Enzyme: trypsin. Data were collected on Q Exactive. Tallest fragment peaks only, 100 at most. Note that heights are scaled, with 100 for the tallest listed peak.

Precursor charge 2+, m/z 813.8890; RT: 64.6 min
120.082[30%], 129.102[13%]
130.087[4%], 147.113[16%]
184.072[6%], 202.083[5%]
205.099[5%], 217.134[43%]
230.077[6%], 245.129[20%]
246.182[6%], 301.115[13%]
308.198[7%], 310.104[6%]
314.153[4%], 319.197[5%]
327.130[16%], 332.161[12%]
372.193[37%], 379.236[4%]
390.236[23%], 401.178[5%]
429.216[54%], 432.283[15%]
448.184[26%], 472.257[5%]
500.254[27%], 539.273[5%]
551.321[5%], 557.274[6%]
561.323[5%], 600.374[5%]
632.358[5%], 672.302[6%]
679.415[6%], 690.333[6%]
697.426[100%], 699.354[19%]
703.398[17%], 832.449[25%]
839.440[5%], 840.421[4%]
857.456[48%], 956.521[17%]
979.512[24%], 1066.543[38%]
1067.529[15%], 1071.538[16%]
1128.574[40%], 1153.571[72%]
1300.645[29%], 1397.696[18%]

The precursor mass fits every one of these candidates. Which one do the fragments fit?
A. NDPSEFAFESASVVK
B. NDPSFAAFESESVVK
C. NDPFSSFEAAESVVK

C, which is NDPFSSFEAAESVVK. Compare the matched b and y ions: 8 for A, 10 for B and 15 for C.

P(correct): 0.99
Fragment ions:
120.08	Imm-F
129.10	y1-H2O
130.09	y1-NH3
147.11	y1
202.08	a2
230.08	b2
246.18	y2
310.10	b3-NH3
314.15	int. PFS-H2O
327.13	b3
332.16	int. PFS
432.28	y4
561.32	y5
632.36	y6
699.35	y13(2+)
703.40	y7
832.45	y8
979.51	y9
1066.54	y10
1153.57	y11
1300.65	y12
1397.70	y13